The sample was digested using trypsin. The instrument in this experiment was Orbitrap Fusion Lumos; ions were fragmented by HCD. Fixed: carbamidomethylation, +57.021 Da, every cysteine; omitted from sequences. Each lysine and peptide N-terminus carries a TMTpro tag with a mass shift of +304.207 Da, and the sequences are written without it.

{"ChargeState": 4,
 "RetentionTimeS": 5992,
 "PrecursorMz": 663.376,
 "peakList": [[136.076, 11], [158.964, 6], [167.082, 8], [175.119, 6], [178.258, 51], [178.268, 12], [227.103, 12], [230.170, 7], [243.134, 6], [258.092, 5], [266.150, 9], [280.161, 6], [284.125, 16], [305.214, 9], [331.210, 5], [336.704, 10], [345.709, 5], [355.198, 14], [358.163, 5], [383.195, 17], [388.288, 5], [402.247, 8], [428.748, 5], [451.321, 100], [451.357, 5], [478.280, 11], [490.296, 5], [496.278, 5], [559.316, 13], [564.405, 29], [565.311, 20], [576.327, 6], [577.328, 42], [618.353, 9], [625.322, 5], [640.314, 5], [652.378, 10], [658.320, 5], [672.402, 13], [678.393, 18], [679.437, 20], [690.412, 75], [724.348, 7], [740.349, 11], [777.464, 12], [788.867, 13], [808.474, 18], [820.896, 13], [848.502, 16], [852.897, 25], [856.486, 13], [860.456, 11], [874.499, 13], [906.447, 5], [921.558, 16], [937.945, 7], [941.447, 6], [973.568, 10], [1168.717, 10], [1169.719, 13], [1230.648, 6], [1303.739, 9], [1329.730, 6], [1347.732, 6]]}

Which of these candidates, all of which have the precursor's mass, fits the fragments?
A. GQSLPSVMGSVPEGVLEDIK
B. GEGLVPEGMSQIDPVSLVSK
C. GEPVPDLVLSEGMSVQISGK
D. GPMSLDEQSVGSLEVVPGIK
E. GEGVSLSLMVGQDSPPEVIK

A, i.e. GQSLPSVMGSVPEGVLEDIK. The counts of b and y ions that match are 13 for A, 1 for B, 2 for C, 2 for D and 2 for E.

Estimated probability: 90%
Peak labels: 227.103 (int(PE)), 243.134 (int(LE)), 284.125 (int(PEG)), 305.214 (intact tag), 331.210 (y(3)-H2O++), 358.163 (int(LED)), 383.195 (int(VPEG)), 451.321 (y(1)), 490.296 (b(2)), 496.278 (int(PEGVL)), 559.316 (b(3)-H2O), 564.405 (y(2)), 577.328 (b(3)), 625.322 (int(PEGVLE)), 652.378 (y(9)++), 672.402 (b(4)-H2O), 679.437 (y(3)), 690.412 (b(4)), 808.474 (y(4)), 856.486 (b(6)-H2O), 874.499 (b(6)), 921.558 (y(5)), 973.568 (b(7)), 1230.648 (b(10)-H2O), 1303.739 (y(9)), 1329.730 (b(11)-H2O), 1347.732 (b(11))